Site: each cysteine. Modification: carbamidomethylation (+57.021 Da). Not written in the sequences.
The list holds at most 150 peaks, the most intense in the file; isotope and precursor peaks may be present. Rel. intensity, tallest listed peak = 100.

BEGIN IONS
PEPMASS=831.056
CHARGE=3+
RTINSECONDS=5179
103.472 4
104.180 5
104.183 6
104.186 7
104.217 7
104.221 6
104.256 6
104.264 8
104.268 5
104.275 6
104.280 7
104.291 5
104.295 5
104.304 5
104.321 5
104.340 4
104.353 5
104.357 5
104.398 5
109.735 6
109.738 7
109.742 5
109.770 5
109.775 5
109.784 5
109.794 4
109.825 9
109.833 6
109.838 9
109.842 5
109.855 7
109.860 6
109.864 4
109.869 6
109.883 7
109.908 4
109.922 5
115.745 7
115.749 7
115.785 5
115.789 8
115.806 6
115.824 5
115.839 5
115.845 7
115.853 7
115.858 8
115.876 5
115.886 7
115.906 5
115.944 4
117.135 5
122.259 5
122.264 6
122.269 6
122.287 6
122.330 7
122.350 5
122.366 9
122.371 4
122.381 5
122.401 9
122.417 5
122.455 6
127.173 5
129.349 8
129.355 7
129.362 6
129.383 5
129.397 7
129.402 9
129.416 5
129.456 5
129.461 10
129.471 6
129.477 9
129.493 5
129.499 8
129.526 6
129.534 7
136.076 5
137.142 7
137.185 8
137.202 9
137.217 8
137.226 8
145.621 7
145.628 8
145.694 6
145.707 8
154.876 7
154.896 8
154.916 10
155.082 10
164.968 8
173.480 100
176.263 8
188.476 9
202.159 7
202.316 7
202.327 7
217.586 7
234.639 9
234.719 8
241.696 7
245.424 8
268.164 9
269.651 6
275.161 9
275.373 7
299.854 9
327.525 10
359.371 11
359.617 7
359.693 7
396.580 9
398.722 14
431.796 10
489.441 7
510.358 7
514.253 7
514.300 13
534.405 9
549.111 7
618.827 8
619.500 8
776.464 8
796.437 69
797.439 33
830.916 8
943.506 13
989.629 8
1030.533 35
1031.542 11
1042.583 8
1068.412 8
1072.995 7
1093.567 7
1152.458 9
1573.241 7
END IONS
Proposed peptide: SCQGESPYEVGPGLSFPGQPELR (prob. 60%)
Annotation: y7 (796.437); y9 (1030.533); y7+i (797.439); y7^2 (398.722); y8 (943.506); y4 (514.300); y9+i (1031.542); immonium Y (136.076)

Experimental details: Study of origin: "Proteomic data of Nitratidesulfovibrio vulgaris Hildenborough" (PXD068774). Organism(s): Nitratidesulfovibrio vulgaris str. Hildenborough. Sample conditions: strain: Hildenborough DSM 644; material: whole cell pellet; treatment: no sulfamethoxazole; dose: 0 µM; medium: hydrogen, acetate, sulfate; time: day 31, late stationary phase; extract: tryptic digest of crude extract. The sample was digested using trypsin. Precursors were fragmented using HCD; instrument: Orbitrap Fusion.